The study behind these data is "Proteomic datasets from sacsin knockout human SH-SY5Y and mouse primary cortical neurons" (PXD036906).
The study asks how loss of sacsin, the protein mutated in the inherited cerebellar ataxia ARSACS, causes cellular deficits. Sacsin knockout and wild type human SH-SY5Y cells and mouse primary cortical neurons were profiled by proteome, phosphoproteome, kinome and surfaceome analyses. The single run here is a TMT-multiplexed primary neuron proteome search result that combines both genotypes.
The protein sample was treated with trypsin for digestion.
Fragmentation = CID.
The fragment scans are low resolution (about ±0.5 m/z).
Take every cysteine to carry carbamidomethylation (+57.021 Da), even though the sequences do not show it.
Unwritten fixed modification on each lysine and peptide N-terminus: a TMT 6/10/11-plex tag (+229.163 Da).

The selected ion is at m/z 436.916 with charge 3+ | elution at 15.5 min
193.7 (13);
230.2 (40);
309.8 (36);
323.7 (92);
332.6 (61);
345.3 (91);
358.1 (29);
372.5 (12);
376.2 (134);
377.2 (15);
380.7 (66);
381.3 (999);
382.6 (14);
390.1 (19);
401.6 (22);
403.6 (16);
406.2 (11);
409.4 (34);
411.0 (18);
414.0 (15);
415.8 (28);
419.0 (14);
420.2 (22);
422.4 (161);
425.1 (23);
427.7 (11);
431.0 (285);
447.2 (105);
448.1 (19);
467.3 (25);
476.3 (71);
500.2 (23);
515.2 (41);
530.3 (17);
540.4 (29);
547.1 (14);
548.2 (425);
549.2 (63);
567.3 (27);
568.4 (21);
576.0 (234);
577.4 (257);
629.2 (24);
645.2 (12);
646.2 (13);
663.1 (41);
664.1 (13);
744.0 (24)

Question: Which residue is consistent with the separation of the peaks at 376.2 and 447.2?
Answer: The spacing of 71.0 matches alanine (A), whose residue mass is 71.0.

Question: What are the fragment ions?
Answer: 323.7 -> b3++ or y4-NH3++; 376.2 -> y1+; 377.2 -> y1+ 13C; 381.3 -> b4++; 431.0 -> parent-H2O+++; 447.2 -> y2+; 448.1 -> y2+ 13C; 467.3 -> b6++; 500.2 -> b2-NH3+; 548.2 -> y3+; 549.2 -> y3+ 13C; 629.2 -> b3-NH3+; 663.1 -> y4+; 664.1 -> y4+ 13C

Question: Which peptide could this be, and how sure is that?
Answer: {"RMEDTAK": 0.99}